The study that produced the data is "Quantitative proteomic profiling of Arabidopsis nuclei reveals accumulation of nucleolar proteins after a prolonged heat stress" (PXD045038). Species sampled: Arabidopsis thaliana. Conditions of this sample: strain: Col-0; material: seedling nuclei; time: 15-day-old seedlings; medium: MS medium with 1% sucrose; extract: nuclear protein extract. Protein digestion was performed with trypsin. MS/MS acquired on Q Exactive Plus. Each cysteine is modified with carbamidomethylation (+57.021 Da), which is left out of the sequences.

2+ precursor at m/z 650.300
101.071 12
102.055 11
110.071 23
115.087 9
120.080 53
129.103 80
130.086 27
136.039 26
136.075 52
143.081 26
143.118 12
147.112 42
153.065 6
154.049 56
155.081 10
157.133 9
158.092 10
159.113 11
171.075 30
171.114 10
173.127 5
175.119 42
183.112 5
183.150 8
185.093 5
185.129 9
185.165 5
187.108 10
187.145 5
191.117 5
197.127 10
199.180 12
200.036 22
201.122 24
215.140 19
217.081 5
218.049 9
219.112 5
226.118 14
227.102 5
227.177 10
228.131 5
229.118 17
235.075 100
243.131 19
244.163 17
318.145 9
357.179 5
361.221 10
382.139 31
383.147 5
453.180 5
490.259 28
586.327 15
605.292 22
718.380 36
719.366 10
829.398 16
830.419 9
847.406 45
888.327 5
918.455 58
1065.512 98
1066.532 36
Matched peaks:
175.12,y(1) +R
361.22,y(3) +SV
490.26,y(4) +E
605.29,y(5) +D
718.38,y(6) +L
847.41,y(7) +E
918.46,y(8) +A
1065.51,y(9) +F
235.08,b(2) +SM[Oxidation]
382.14,b(3) +F
453.18,b(4) +A
158.09,y(1)-NH3
829.40,y(7)-H2O
171.08,b(2)-CH4SO
318.15,b(3)-CH4SO
159.11,int SV-CO
187.11,int SV
191.12,int FA-CO
201.12,int LD-CO
217.08,int ES
219.11,int FA
229.12,int LD
102.06,E immonium
120.08,F immonium
Call: SM[Oxidation]FAELDESVR, 99%
Molecular formula: C54H86N14O21S; Theoretical neutral mass: 1298.5813 Da; Matched intensity: 51%; Bond coverage: 8 of 10; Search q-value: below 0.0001; Measured neutral mass: 1298.585 Da; Order taken from the database: S1-M2, S9-V10